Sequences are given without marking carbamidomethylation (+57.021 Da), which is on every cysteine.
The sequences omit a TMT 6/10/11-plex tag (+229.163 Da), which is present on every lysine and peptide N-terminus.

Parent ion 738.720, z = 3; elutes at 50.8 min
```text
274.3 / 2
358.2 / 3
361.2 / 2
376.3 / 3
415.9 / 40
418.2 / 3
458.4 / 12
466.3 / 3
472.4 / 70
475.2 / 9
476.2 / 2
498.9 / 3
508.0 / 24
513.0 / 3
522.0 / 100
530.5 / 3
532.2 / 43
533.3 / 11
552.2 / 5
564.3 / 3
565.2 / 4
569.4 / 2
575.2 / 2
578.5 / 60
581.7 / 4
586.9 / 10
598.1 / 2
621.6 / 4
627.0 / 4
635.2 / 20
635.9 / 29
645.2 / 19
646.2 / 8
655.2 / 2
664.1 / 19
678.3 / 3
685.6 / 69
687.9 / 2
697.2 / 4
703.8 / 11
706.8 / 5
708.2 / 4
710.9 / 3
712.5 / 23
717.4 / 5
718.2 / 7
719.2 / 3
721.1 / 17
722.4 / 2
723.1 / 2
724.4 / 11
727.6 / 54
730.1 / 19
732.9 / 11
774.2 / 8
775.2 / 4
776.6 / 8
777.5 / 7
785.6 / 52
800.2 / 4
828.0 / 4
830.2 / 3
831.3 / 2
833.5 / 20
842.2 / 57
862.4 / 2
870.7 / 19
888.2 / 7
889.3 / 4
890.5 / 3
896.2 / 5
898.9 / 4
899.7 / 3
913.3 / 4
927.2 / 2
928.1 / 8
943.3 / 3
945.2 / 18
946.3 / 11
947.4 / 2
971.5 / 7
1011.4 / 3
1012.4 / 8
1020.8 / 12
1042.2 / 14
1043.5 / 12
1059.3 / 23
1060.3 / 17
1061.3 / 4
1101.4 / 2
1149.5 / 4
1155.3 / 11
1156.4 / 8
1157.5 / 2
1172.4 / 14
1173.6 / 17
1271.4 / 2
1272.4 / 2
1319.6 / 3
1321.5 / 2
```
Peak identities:
- y3, 361.2
- y5, 475.2
- y6, 532.2
- y7, 645.2
- y8, 774.2
- y9, 888.2
- y10, 945.2
- y11, 1059.3
- y12, 1172.4
- y12++, 586.9
- y13, 1271.4
- b3, 552.2
- b5, 830.2
- b5++, 415.9
- b6, 943.3
- b7++, 522.0
- b8++, 578.5
- b9++, 635.2
- b10++, 664.1
- b11++, 721.1
- b12++, 785.6
- b13++, 842.2
- b14++, 870.7
- b15++, 898.9
- b18++, 1020.8
- b4-H2O, 697.2
- b7 or y11-NH3, 1042.2
- b8 or y12-NH3, 1155.3
- p-H2O+++, 732.9
- y5 iso1, 476.2
- y6 iso1, 533.3
- y7 iso1, 646.2
- y8 iso1, 775.2
- y9 iso1, 889.3
- y10 iso1, 946.3
- y11 iso1, 1060.3
- y13 iso1, 1272.4
Suggested sequence: GQHYDLVLNGNEIGGGSVR
Confidence in the match: secure
PTMs: only the fixed ones | Molecular formula: C92[13C]4H153N28[15N]O31 | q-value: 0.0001 | Source protein: Aspartate--tRNA ligase, mitochondrial (Dars2, Q8BIP0) | Location: 523-541 | Organism: Mus musculus | Observed mass: 2213.138 Da | Stretches of unproven order: G1-H3, Y4-D5, S17-V18

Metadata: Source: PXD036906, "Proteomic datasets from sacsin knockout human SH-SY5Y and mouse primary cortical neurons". Species of origin: Mus musculus. Protease for the digest: trypsin. The spectra were recorded with CID fragmentation. Expect fragment mass errors of up to 0.5 m/z.